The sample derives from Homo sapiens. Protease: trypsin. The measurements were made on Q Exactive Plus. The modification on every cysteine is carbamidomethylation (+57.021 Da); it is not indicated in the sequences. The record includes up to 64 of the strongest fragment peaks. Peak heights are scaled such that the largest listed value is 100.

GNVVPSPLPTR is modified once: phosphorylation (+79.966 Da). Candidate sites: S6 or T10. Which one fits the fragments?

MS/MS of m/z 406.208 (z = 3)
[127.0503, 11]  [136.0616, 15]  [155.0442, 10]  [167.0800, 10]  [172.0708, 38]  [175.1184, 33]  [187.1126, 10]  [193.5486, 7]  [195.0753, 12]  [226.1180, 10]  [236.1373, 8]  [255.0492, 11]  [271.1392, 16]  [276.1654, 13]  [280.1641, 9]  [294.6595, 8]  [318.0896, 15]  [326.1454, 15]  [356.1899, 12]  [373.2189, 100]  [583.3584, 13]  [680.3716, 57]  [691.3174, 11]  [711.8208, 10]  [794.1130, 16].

y2 at 276.1654, y3 at 373.2189 and y5 at 583.3584 will fit S6 but will not fit T10. So it is S6: GNVVPS(ph)PLPTR.

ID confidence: secure, 99%
Explained peaks:
175.12 → y1
276.17 → y2
373.22 → y3
187.11 → y3^2
583.36 → y5
172.07 → b2
271.14 → b3
356.19 → y3-NH3
155.04 → b2-NH3